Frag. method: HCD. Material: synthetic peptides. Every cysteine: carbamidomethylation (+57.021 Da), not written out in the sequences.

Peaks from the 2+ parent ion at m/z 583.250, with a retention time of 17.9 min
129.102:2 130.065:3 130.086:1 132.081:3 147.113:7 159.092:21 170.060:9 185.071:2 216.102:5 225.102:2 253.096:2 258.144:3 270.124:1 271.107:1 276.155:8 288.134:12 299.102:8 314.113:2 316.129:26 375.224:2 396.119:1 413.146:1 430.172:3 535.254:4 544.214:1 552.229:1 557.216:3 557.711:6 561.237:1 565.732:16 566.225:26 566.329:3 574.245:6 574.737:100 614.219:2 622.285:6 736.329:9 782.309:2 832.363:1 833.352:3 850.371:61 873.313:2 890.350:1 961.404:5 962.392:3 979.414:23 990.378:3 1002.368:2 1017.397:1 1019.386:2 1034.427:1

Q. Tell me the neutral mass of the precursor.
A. 1164.485 Da, obtained as 2 × (m/z − 1.00728).

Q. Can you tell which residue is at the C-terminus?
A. Lysine, written K.

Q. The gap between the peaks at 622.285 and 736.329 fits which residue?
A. Delta = 114.044; match: asparagine (N) (residue mass 114.043).

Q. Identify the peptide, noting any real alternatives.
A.
1) WENNSCVEK, probability 0.99

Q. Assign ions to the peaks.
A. {"y1 +K": 147.113, "y2 +E": 276.155, "y3 +V": 375.224, "y4 +C": 535.254, "y5 +S": 622.285, "y6 +N": 736.329, "y7 +N": 850.371, "y8 +E": 979.414, "b2 +WE": 316.129, "b3 +N": 430.172, "b4 +N": 544.214, "b7 +SCV": 890.350, "b8 +E": 1019.386, "y1-H2O": 129.102, "y1-NH3": 130.086, "y2-H2O": 258.144, "y7-H2O": 832.363, "y7-NH3": 833.352, "y8-H2O": 961.404, "y8-NH3": 962.392, "b3-NH3": 413.146, "b5-NH3": 614.219, "b7-NH3": 873.313, "b8-NH3": 1002.368, "a2": 288.134, "p-H2O(2+)": 574.245, "p-NH3(2+)": 574.737, "Imm-W": 159.092}

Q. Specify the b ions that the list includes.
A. b2, b3, b4, b7 and b8.

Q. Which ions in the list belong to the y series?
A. y1, y2, y3, y4, y5, y6, y7 and y8.

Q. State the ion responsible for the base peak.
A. m/z 574.737: p-NH3(2+), the whole peptide after loss of ammonia.

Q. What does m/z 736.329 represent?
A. Peak at m/z 736.329, assigned y6: the last 6 residues (NSCVEK), charge 1+.